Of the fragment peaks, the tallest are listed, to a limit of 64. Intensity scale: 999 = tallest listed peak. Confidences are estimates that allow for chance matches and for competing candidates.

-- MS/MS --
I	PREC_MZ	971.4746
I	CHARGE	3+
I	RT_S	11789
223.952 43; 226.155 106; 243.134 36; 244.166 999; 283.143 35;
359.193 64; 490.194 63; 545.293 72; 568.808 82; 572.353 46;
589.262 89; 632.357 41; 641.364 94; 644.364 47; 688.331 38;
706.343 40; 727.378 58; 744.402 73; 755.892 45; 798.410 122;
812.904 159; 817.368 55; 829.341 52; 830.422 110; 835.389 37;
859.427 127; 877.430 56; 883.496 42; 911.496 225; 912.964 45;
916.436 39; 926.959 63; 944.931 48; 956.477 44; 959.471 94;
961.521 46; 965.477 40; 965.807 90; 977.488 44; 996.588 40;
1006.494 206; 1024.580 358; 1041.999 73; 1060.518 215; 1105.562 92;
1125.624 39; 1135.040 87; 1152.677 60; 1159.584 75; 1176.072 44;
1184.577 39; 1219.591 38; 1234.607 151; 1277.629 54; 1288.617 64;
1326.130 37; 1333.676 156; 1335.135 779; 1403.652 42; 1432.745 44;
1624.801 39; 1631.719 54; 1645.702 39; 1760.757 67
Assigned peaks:
244.166  y2 +PK
359.193  y3 +D
545.293  y5 +SV
644.364  y6 +V
830.422  y8 +GE
959.471  y9 +E
1060.518  y10 +T
1159.584  y11 +V
1288.617  y12 +E
1403.652  y13 +D
1631.719  y14 +C[+125.0477]
1760.757  y15 +E
944.931  y16^2+ +K
727.378  b6
798.410  b7 +A
911.496  b8 +I
1024.580  b9 +I
1152.677  b10 +K
641.364  b11^2+ +E
1624.801  b13 +C[+125.0477]D
812.904  b13^2+
877.430  b14^2+ +E
926.959  b15^2+ +V
977.488  b16^2+ +T
1041.999  b17^2+ +E
1135.040  b19^2+ +GE
1184.577  b20^2+ +V
1277.629  b22^2+ +SV
1335.135  b23^2+ +D
226.155  y2-H2O
632.357  b11-H2O^2+
1176.072  b20-NH3^2+
1326.130  b23-H2O^2+
883.496  a8
996.588  a9
965.477  parent-H2O^3+
965.807  parent-NH3^3+
243.134  int(LE)
Suggested sequence: AREQLEAIIKEC[+125.0477]DEVTEGEVSVDPK (99%)
Theoretical neutral mass: 2911.4121 Da
Backbone bonds with an ion: 16 of 24
Organism: Drosophila melanogaster
Measured neutral mass: 2911.402 Da
Stretches of unproven order: A1-E6, G18-E19, S21-V22, P24-K25

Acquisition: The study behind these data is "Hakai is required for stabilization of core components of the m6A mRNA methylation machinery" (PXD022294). The biological material was derived from Drosophila melanogaster. Sample conditions: strain: S2R+; material: cells; genotype: control knockdown (lacZ dsRNA). The digest was prepared with trypsin. The mass spectrometer used was Q Exactive Plus, with HCD as the fragmentation method.